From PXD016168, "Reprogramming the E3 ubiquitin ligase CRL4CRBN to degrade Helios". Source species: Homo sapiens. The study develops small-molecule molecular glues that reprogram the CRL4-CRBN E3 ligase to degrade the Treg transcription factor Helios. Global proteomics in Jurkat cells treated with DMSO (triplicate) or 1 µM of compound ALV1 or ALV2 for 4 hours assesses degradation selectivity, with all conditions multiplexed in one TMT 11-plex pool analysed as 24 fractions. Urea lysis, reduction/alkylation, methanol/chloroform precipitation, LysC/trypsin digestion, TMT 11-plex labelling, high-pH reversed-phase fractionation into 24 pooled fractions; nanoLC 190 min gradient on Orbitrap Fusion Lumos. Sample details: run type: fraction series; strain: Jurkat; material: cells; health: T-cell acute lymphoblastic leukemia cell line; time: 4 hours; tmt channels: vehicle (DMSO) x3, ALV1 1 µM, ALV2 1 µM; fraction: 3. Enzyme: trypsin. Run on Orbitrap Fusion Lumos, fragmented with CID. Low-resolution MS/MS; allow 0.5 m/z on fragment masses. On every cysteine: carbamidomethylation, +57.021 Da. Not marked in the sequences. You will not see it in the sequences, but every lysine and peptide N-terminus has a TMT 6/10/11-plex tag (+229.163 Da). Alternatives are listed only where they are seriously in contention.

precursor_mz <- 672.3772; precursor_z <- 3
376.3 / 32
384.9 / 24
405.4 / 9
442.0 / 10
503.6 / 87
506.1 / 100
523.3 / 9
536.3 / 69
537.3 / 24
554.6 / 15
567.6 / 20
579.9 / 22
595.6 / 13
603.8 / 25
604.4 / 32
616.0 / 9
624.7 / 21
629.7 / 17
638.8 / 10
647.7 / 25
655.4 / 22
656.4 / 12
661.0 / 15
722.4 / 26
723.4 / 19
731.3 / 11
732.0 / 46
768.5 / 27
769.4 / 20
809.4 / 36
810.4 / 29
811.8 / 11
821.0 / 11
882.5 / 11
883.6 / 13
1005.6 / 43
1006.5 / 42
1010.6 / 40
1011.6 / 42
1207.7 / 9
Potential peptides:
- SPQLLNQPVSWCK, 99%
Modifications: only the fixed ones; Error: +1.1 ppm; Cleavages seen: 9 of 12; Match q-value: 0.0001; Protein match: DNA polymerase alpha catalytic subunit (POLA1, P09884); Residues: 503-515; Organism: Homo sapiens; Precursor neutral mass: 2014.110 Da
Peak labels: y1 at 376.3; b5^2 at 384.9; y4^2 at 405.4; b6^2 at 442.0; y6^2 at 503.6; b7^2 at 506.1; y2 at 536.3; y2 iso1 at 537.3; b8^2 at 554.6; y7^2 at 567.6; b9^2 at 603.8; y8^2 at 624.7; b10^2 at 647.7; b4 at 655.4; b4 iso1 at 656.4; y3 at 722.4; b5 at 768.5; y4 at 809.4; b6 at 882.5; y6 at 1005.6; b7 at 1010.6